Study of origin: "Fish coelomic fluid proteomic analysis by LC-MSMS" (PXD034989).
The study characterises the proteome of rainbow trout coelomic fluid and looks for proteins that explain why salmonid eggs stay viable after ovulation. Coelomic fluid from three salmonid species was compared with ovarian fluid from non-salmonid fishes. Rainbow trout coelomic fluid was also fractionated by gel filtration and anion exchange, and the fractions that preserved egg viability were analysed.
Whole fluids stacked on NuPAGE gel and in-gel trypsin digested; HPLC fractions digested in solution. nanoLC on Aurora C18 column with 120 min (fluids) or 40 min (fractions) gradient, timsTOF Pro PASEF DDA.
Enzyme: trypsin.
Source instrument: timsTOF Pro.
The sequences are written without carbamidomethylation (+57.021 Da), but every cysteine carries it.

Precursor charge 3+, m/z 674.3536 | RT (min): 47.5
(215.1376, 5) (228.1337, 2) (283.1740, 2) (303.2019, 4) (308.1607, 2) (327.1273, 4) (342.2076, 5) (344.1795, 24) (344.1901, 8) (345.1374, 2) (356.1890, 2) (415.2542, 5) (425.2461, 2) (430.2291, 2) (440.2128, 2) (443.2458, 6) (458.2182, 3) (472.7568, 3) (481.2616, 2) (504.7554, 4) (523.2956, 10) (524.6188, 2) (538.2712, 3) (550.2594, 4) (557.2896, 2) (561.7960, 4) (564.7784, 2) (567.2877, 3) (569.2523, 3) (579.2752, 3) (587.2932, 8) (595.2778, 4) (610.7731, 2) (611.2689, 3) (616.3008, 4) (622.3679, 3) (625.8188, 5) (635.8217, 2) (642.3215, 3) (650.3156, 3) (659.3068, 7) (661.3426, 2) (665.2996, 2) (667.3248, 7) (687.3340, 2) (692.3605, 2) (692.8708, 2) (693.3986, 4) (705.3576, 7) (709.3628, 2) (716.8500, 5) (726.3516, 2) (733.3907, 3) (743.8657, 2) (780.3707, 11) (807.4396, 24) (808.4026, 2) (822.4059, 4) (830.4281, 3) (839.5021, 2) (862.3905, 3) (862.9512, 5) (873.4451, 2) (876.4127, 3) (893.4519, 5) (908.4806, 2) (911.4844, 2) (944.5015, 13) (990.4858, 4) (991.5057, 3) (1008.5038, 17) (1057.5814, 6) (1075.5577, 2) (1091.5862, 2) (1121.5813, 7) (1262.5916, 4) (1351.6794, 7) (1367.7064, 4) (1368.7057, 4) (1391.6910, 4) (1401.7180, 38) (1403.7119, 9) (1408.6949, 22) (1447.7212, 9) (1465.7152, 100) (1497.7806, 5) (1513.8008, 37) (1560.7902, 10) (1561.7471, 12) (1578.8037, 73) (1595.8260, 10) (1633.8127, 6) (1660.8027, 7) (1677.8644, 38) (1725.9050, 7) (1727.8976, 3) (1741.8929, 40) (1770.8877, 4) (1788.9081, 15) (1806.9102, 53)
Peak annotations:
1465.7152,y14
1578.8037,y15
1806.9102,y17
1677.8644,y16
1401.7180,y14-CH4SO
807.4396,y8-CH4SO
344.1795,b3
1408.6949,y13
1008.5038,y9
1788.9081,y17-H2O
944.5015,y9-CH4SO
523.2956,y5-CH4SO
1560.7902,y15-H2O
1447.7212,y14-H2O
587.2932,y5
1351.6794,y12
667.3248,y12-H2O 2+
1121.5813,y10
1057.5814,y10-CH4SO
443.2458,b4
415.2542,a4
625.8188,y11 2+
215.1376,b2
504.7554,y9 2+
693.3986,y7-CH4SO
1391.6910,y13-NH3
303.2019,y3
830.4281,y16-H2O 2+
622.3679,y6-CH4SO
472.7568,y9-CH4SO 2+
425.2461,b4-H2O
345.1374,internal-GGTE
709.3628,b14-NH3 2+
228.1337,internal-IGG
Candidates, best first:
1. TIEVIGGTELHNAVM(ox)HGVK, 99%
Modifications: oxidation on M15
Formula: C87H145N25O28S
Theoretical neutral mass: 2020.0412 Da
Mass error: -1.1 ppm
Cleavages seen: 11 of 18
From protein: Inter-alpha-trypsin inhibitor heavy chain H3 (A0A8C1Z0Q6)
Location: 363-381